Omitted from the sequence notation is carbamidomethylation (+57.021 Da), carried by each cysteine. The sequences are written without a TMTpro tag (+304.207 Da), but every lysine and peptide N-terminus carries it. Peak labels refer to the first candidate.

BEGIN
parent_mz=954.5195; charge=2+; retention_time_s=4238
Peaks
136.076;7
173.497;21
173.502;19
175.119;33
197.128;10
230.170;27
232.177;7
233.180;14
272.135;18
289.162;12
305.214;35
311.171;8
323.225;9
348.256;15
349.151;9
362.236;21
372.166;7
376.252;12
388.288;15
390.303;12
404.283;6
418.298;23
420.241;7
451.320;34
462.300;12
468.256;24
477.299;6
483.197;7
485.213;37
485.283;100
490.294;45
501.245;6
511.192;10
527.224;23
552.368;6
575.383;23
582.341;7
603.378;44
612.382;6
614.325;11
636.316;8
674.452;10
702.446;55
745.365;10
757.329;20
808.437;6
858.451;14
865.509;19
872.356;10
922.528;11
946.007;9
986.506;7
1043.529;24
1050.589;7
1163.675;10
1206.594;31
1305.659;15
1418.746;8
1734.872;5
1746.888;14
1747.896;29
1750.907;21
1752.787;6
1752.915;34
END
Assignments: y1 +R = 175.119, y2 +N = 289.162, y4 +PV = 485.283, y5 +E = 614.325, y6 +M = 745.365, y7 +L = 858.451, y8 +Q = 986.506, y9 +G = 1043.529, y10 +Y = 1206.594, y11 +V = 1305.659, y12 +L = 1418.746, b1 +G = 362.236, b2 +Q = 490.294, b3 +L = 603.378, b4 +V = 702.446, b5 +Y = 865.509, b6 +G = 922.528, b7 +Q = 1050.589, b8 +L = 1163.675, y2-NH3 = 272.135, y4-NH3 = 468.256, a2 = 462.300, a3 = 575.383, a4 = 674.452, precursor-NH3(2+) = 946.007, internal-PV = 197.128, internal-PVN = 311.171, internal-YGQ = 349.151, imm(Y) = 136.076, whole tag = 305.214
Peptide call: GQLVYGQLMEPVNR (prob. 99%)
PTMs: only the fixed ones
Chemical formula: C78[13C]7H139N21[15N]2O24S
Theoretical neutral mass: 1907.0260 Da
Error: -0.8 ppm
Intensity explained: 57%
Precursor neutral mass: 1907.024 Da

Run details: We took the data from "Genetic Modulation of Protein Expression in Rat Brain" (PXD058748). The sample was prepared from Rattus norvegicus. Experimental condition: material: whole brain. Digested with trypsin. Peptides were fragmented with HCD and the spectra were recorded on Orbitrap Fusion.